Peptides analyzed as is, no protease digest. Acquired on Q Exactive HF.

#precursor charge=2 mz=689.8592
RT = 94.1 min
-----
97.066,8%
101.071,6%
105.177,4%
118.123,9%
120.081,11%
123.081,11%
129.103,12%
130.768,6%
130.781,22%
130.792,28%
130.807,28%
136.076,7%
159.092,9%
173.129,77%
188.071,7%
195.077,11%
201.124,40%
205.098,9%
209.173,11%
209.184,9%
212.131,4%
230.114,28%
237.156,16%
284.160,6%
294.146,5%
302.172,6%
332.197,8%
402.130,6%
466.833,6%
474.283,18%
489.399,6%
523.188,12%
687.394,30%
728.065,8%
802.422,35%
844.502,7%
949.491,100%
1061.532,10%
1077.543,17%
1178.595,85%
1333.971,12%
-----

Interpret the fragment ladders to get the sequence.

Precursor record: m/z 689.8592 | charge 2+ | neutral mass 1377.704 Da.

y fragments, read from the C-terminus, starting with one water and one proton (19.018):
y1 205.098: +186.080 = W
y3 474.283: +269.185 = possibly L/I + R
y5 687.394: +213.111 = possibly G + R, or N + V
y6 802.422: +115.028 = D
y7 949.491: +147.069 = F
y8 1077.543: +128.052 = Q
y9 1178.595: +101.052 = T
From the last y ion to the intact peptide (MH+): 200.12 = possibly L/I + S, or T + V

Reading the b ions from the N-terminus, with a proton (1.007) as the start:
b2 201.124: +200.117 = possibly L/I + S, or T + V
b3 302.172: +101.048 = T
b 1061.532: +759.360 = residues left unassigned
Beyond the last b ion, up to the whole peptide (MH+, less water): 299.17 = possibly L/I + W

Across the two ladders, b 1061.532 to the complement of y 474.283: 156.10 = R
Across the two ladders, b 1061.532 to the complement of y 205.098: 113.09 = L/I

Sequence with mass gaps: <gap 200.117>TQFD<gap 213.111>RLW. Each L may be isoleucine.

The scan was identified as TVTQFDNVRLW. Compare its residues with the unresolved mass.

The gap of 200.117 is TV, calculated 200.116.
The gap of 213.111 is NV, calculated 213.111.
The whole peptide comes to 1377.704 Da, against 1377.704 measured.

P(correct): 0.99
Marked peaks: 205.10 y1, 474.28 y3, 687.39 y5, 802.42 y6, 949.49 y7, 1077.54 y8, 1178.60 y9, 201.12 b2, 302.17 b3, 1061.53 b9, 284.16 b3-H2O, 173.13 a2, 230.11 internal TQ, 101.07 imm(Q), 120.08 imm(F), 159.09 imm(W)